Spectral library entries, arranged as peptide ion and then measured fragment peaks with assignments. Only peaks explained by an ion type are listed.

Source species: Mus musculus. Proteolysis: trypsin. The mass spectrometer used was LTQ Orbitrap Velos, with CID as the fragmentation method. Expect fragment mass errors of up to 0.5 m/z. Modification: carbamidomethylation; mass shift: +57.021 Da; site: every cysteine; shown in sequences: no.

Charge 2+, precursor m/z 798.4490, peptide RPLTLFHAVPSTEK
377.2 | 4 [y3]
543.2 | 7 [y5-H2O]
561.3 | 74 [y5]
562.2 | 20 [y5 M+1]
643.3 | 5 [y6-NH3]
660.3 | 4 [y6]
716.4 | 12 [b13-H2O++]
725.6 | 15 [b13++]
728.5 | 5 [b6]
789.2 | 40 [p-H2O++]
865.5 | 5 [b7]
936.4 | 8 [b8]
1007.6 | 16 [a9]
1017.6 | 4 [b9-H2O]
1018.6 | 7 [b9-NH3]
1019.6 | 3 [b9-NH3 M+1]
1035.6 | 100 [b9]
1036.6 | 56 [b9 M+1]
1132.7 | 5 [b10]
1342.7 | 3 [y12]
How sure: 99%